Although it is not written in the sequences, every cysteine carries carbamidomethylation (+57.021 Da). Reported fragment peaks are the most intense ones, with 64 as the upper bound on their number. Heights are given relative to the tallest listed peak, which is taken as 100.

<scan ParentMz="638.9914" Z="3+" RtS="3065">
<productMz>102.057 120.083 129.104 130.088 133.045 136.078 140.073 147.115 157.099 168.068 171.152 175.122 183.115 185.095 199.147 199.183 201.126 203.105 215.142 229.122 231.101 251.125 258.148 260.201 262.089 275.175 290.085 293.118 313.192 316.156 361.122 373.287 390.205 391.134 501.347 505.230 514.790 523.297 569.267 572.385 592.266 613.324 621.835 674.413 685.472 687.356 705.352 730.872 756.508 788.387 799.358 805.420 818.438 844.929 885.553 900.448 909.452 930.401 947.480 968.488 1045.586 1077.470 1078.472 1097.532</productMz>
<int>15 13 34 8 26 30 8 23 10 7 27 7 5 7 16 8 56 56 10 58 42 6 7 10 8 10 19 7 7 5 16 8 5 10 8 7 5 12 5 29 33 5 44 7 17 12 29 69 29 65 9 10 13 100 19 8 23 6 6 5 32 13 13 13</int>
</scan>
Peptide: FKEISEAYEILSDDQK (confidence 0.99)
Calculated mass: 1913.9258 Da
Intensity explained: 27%
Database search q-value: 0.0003
From protein: Chaperone protein DnaJ (dnaJ, A0A1D2LEQ7)
Protein's organism: Brochothrix thermosphacta
Residues the ladder does not order: F1-A7
Fragment ions:
* 102.06 = imm E
* 120.08 = imm F
* 129.10 = y1-H2O
* 130.09 = y1-NH3
* 136.08 = imm Y
* 147.12 = y1
* 258.15 = y2-NH3
* 275.18 = y2
* 316.16 = internal LSD
* 390.21 = y3
* 505.23 = y4
* 592.27 = y5
* 705.35 = y6
* 788.39 = b7-NH3
* 805.42 = b7
* 818.44 = y7
* 947.48 = y8
* 968.49 = b8
* 1097.53 = b9
Looks chimeric with: TECEAIAQLIK, 2+, precursor 638.34. Ions: b2 231.10, y2 260.20, y3 373.29, b3 391.13, y4 501.35, y5 572.39, y6 685.47, y7 756.51, y8 885.55, y9 1045.59

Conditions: Sample details: material: bacterial cells; medium: meat simulation medium; time: exponential growth phase. The proteins had been digested by trypsin. Instrument: Q Exactive HF-X; fragmentation: HCD.